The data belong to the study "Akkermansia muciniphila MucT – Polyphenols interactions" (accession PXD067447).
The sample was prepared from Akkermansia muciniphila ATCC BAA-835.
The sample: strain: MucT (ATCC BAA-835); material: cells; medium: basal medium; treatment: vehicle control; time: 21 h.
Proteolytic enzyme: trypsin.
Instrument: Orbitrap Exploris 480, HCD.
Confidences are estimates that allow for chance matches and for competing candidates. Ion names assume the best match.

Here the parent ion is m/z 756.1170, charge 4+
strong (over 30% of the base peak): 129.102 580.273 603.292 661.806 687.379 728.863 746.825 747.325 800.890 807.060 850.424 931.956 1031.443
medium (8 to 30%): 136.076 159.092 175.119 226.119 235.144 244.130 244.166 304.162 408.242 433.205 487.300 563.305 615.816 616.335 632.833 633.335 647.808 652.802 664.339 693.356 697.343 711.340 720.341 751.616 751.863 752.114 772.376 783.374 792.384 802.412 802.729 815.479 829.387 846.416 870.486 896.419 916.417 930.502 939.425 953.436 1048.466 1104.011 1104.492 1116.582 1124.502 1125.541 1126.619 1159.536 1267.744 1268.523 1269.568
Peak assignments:
m/z 175.119: y1+
m/z 487.300: y4+
m/z 687.379: y6+
m/z 815.479: y7+
m/z 408.242: y7++
m/z 930.502: y8+
m/z 1116.582: y9+
m/z 615.816: y10++
m/z 728.863: y12++
m/z 772.376: y13++
m/z 800.890: y14++
m/z 850.424: y15++
m/z 931.956: y16++
m/z 664.339: y17+++
m/z 807.060: y21+++
m/z 603.292: b5+
m/z 829.387: b7+
m/z 916.417: b8+
m/z 1031.443: b9+
m/z 1159.536: b10+
m/z 580.273: b10++
m/z 661.806: b11++
m/z 711.340: b12++
m/z 783.374: b14++
m/z 896.419: b16++
m/z 953.436: b17++
m/z 792.384: y14-NH3++
m/z 652.802: b11-H2O++
m/z 751.616: p-H2O++++
m/z 751.863: p-NH3++++
m/z 244.130: internal DK
m/z 136.076: Imm-Y
m/z 159.092: Imm-W
m/z 752.114: p-NH3++++ M+1
Assignment: LSMRDPESDKYVGSPENWDKAEQALR - almost certain, 99%
PTMs: none
Elemental formula: C129H201N37O45S
Calculated mass: 3020.4298 Da
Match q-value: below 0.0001
Protein match: Threonine--tRNA ligase (thrS, B2UMJ4)
Location: 406-431
Organism: Akkermansia muciniphila
Stretches of unproven order: L1-D5, P6-E7, P15-E16, A21-E22, Q23-L25
Another precursor seems to contribute: QNGSGQMDLFEER (2+), giving y2+ 304.162, y3+ 433.205, y5+ 693.356, y7+ 939.425, y9+ 1124.502